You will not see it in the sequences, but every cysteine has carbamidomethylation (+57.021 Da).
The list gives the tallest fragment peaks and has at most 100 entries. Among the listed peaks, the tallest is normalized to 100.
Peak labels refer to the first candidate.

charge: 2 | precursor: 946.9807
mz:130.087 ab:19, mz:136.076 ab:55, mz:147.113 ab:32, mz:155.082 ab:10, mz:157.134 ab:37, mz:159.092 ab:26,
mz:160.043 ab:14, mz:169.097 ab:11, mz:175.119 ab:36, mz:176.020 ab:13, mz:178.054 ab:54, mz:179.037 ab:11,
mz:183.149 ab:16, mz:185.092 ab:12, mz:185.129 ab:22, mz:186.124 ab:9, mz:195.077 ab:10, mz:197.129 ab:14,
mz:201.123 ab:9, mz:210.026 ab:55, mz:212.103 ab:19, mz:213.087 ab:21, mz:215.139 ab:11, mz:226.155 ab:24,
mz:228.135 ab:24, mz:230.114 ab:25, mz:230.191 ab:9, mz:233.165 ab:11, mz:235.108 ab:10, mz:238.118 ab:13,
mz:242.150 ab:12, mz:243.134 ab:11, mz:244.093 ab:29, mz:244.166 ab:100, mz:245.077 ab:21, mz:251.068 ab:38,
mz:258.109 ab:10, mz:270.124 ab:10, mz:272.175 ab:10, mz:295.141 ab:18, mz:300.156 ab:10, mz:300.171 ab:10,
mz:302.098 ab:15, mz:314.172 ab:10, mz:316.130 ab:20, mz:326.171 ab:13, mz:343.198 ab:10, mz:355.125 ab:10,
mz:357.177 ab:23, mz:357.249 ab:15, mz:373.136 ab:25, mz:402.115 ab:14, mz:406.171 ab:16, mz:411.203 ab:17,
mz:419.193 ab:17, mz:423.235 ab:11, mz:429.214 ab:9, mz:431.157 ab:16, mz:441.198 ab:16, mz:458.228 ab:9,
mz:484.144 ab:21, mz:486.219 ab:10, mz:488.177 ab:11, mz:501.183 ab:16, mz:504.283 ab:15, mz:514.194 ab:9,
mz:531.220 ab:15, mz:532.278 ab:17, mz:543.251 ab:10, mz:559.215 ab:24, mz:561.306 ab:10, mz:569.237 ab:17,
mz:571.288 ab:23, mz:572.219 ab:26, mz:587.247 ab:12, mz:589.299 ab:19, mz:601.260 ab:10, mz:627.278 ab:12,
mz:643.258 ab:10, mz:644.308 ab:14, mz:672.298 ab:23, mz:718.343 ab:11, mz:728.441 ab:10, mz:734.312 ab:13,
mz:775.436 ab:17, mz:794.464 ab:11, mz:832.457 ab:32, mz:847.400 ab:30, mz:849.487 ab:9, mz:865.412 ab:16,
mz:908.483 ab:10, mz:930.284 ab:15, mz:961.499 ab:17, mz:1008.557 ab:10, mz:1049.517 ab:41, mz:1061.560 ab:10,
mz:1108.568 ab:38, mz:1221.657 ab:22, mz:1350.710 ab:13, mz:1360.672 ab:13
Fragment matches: 147.113 is y1, 244.166 is y2, 357.249 is y3, 775.436 is y7, 832.457 is y8, 961.499 is y9, 1108.568 is y10, 1221.657 is y11, 185.129 is b2, 242.150 is b3, 357.177 is b4, 486.219 is b5, 672.298 is b6, 130.087 is y1-NH3, 226.155 is y2-H2O, 157.134 is a2, 458.228 is a5, 644.308 is a6, 244.093 is int AGD, 302.098 is int GDE, 373.136 is int AGDE, 411.203 is int EWL-H2O, 419.193 is int P[Oxidation]GTF, 429.214 is int EWL, 431.157 is int DEW, 488.177 is int GDEW, 532.278 is int P[Oxidation]GTFI, 159.092 is W immonium
Best candidate: IAGDEWLFEGP[Oxidation]GTFIPK
Match confidence: 70%
Measured neutral mass: 1891.947 Da

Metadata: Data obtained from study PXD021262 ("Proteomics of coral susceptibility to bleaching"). Conditions of this sample: organism: Montipora capitata; material: coral tissue and skeletal matrix. Protease for the digest: trypsin. Instrument: Q Exactive; fragmentation: HCD.